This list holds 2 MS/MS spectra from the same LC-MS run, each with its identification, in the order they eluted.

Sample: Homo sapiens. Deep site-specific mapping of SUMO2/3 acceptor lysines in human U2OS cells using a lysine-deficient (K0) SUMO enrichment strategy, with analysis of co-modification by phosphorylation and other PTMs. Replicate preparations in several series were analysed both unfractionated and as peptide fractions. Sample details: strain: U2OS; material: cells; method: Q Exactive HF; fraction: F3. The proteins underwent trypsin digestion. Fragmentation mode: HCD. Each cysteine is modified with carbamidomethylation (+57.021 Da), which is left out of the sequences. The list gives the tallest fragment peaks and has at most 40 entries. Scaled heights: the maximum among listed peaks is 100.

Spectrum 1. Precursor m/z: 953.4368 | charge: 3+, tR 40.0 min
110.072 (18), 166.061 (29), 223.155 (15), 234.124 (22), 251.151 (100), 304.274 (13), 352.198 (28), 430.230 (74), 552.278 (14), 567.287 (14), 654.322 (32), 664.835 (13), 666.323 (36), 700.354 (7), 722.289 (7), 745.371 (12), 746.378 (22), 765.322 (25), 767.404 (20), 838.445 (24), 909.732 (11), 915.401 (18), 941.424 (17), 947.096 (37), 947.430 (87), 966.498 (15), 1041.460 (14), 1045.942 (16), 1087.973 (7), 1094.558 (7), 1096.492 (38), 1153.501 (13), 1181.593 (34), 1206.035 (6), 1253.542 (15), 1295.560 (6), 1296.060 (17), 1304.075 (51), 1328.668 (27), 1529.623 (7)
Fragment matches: 430.230 (y4), 567.287 (y5), 654.322 (y6), 767.404 (y7), 838.445 (y8), 966.498 (y9), 1094.558 (y10), 1181.593 (y11), 1328.668 (y12), 664.835 (y12^2), 700.354 (y13^2), 1096.492 (y19^2), 1153.501 (y20^2), 1253.542 (y22^2), 1304.075 (y23^2), 915.401 (y24^3), 251.151 (b2), 352.198 (b3), 552.278 (b5), 666.323 (b6), 1041.460 (b9), 1529.623 (b13), 765.322 (b13^2), 1045.942 (b18^2), 1087.973 (y19-NH3^2), 1295.560 (y23-NH3^2), 745.371 (b7-H2O), 1206.035 (b21-NH3^2), 223.155 (a2), 947.096 (precursor-H2O^3), 947.430 (precursor-NH3^3), 110.072 (immonium H), 746.378 (b7-H2O isotope), 1296.060 (y23-NH3^2 isotope)
Proposed peptide: IHTAENPYDCEQAFSQQAISHPGEK selected as M+1 (confidence 90%)
Modifications: only the fixed ones
Order taken from the database: A4-E5, P7-D9, C10-Q12, P22-K25

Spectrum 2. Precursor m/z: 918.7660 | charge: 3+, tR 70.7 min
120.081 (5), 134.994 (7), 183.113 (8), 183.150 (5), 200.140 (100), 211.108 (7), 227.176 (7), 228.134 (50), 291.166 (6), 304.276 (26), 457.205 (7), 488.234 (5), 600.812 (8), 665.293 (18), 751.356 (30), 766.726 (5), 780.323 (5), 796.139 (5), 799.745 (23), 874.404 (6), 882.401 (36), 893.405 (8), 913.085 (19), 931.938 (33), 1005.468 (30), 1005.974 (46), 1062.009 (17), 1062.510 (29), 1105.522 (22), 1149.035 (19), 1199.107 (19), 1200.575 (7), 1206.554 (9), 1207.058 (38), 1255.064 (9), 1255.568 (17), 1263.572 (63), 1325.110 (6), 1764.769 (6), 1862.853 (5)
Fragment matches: 291.166 (y3), 665.293 (y6), 780.323 (y7), 893.405 (y8), 1200.575 (y11), 882.401 (y16^2), 1862.853 (y17), 931.938 (y17^2), 1005.468 (y18^2), 1062.009 (y19^2), 1105.522 (y20^2), 1149.035 (y21^2), 1206.554 (y22^2), 1263.572 (y23^2), 228.134 (b2), 457.205 (b4), 874.404 (b16^2), 1255.064 (y23-NH3^2), 211.108 (b2-NH3), 200.140 (a2), 227.176 (int. LL), 120.081 (immonium F), 1005.974 (y18^2 isotope), 1062.510 (y19^2 isotope), 1207.058 (y22^2 isotope), 1255.568 (y23-NH3^2 isotope)
Proposed peptide: NLNDSSLFVSAEEFGHLLDENMGSK selected as M+1 (confidence 90%)
Modifications: none
Order taken from the database: N1-L2, S10-F14, G15-H16, E20-M22, G23-K25